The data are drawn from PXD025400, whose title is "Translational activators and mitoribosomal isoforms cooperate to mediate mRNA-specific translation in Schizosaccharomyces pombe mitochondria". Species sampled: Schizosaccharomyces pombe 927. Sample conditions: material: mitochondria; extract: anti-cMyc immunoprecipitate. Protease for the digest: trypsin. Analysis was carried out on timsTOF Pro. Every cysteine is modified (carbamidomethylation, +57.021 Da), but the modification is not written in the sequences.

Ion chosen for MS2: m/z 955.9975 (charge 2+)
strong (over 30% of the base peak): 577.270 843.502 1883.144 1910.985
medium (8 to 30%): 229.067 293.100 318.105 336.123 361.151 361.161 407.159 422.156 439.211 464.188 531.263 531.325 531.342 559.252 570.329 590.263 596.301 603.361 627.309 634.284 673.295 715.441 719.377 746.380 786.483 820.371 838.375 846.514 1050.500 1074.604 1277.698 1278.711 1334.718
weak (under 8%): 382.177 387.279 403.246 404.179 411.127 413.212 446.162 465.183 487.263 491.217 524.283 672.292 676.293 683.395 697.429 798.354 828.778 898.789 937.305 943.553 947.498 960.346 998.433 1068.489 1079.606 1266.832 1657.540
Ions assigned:
y5 531.325
y7 715.441
y8 786.483
y9 843.502
y13 1277.698
y14 1334.718
b3 336.123
b4 407.159
b5 464.188
b6 577.270
b7 634.284
b9 838.375
b11 1068.489
y7-H2O 697.429
b5-H2O 446.162
b6-H2O 559.252
b8-CH4SO 627.309
b8-H2O 673.295
b9-H2O 820.371
p 1910.985
y13 13C 1278.711
Ranked matches:
1) SM[Oxidation]TAGLGGFMVGALAGSVLR (99%)
Monoisotopic mass: 1909.9754 Da | Precursor mass error: +2.6 ppm | Matched intensity: 54% | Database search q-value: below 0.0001 | Order taken from the database: S1-T3, G8-F9, M10-V11, L14-A15, G16-R20